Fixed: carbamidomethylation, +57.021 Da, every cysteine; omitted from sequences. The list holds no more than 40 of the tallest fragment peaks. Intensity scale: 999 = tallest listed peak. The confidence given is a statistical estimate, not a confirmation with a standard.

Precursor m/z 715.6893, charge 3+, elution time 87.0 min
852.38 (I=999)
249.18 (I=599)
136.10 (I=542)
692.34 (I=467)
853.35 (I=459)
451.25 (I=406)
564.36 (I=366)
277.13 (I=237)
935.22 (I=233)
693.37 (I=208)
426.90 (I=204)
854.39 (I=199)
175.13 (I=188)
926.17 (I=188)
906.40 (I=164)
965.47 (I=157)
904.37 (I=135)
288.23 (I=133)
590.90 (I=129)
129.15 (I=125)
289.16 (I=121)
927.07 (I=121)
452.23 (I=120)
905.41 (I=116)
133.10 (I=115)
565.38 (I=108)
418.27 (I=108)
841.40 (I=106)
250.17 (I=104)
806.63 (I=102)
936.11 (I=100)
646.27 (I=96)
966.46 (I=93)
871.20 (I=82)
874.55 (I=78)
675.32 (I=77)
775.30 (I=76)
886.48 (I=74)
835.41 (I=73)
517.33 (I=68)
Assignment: YLEEKGTTEEICQIYLR - high
Monoisotopic mass: 2144.0460 Da
Precursor mass error: +0.0 ppm
Matched intensity: 77%
Bond coverage: 8 of 16
Organism: Mus musculus
Precursor neutral mass: 2144.046 Da
Peaks accounted for:
136.10,immonium Y
175.13,y1
249.18,a2
277.13,b2
288.23,y2
426.90,y6(2+)
451.25,y3
452.23,y3+i
564.36,y4
565.38,y4+i
590.90,b10(2+)
646.27,b5-17
675.32,y5-17
692.34,y5
693.37,y5+i
835.41,y6-17
852.38,y6
853.35,y6+i
904.37,b8-18
926.17,y15-18(2+)
935.22,y15(2+)
965.47,y7
966.46,y7+i

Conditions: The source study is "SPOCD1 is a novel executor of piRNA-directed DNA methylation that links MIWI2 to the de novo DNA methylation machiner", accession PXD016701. The biological source of the sample is Mus musculus. Sample conditions: material: foetal testis; time: embryonic day 16.5; genotype: Spocd1 HA-tagged (Spocd1HA/+); treatment: benzonase; extract: anti-HA immunoprecipitation. Digest: trypsin. Setup: Orbitrap Fusion Lumos, HCD. The fragment scans are low resolution (about ±0.5 m/z).